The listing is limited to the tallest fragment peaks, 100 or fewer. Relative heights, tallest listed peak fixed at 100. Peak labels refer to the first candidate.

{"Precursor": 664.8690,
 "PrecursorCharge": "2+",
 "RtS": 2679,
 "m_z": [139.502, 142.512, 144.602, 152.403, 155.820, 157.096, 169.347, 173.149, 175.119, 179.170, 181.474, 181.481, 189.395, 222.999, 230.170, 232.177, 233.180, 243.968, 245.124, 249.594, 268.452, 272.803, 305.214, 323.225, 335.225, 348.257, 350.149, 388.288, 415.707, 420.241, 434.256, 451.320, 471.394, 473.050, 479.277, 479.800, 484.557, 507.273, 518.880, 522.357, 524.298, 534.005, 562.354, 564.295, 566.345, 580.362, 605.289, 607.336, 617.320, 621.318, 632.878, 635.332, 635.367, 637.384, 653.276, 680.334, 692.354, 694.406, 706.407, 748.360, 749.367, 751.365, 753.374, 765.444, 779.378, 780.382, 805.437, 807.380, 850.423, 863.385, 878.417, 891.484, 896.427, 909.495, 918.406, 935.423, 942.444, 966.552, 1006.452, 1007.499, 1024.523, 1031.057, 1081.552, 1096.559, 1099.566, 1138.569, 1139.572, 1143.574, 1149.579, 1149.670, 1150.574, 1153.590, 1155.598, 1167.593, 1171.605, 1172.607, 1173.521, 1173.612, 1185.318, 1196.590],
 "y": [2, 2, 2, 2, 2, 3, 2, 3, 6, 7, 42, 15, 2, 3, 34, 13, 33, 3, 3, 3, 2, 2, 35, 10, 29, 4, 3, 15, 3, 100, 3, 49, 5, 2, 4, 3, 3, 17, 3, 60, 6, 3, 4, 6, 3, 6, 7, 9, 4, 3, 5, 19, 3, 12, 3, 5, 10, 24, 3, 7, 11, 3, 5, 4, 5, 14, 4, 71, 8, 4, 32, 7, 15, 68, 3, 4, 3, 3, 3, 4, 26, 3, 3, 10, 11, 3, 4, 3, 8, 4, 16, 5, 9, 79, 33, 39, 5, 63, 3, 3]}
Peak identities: 451.320 (y1+ +K[TMTpro]), 522.357 (y2+ +A), 637.384 (y3+ +D), 694.406 (y4+ +G), 909.495 (y6+ +SQ), 420.241 (b1+ +[TMTpro]-D), 507.273 (b2+ +S), 635.332 (b3+ +Q), 692.354 (b4+ +G), 807.380 (b5+ +D), 878.417 (b6+ +A), 805.437 (y5-NH3+), 891.484 (y6-H2O+), 617.320 (b3-H2O+), 479.277 (a2+), 607.336 (a3+), 850.423 (a6+), 305.214 (tag ion)
Interpretation: [TMTpro]-DSQGDAK[TMTpro]
Conf.: 99%
Molecular formula: C43[13C]14H95N11[15N]4O20 | Precursor error: +0.4 ppm | Matched intensity: 42% | Cleavages seen: 6 of 6 | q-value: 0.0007 | Protein's organism: Mus musculus | Order not shown by the fragments: none

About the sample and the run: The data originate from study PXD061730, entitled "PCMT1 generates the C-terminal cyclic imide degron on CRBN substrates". Organisms in this study: Homo sapiens and Mus musculus. The study tests whether the enzyme PCMT1 forms the C-terminal cyclic imide degron recognised by cereblon (CRBN), and how PCMT1 and CRBN regulate substrates such as GLUL and PPA1. The deposited runs are high-pH fractions of one TMT-multiplexed proteome of hippocampus from wild-type and Crbn knockout mice, with 4 mice per genotype. Conditions of this sample: run type: fraction series; material: hippocampus; tmt channels: wild type and Crbn knockout mice (4 each); fraction: 7. Peptides were generated by digestion with trypsin. Acquisition details: instrument Orbitrap Eclipse, fragmentation HCD.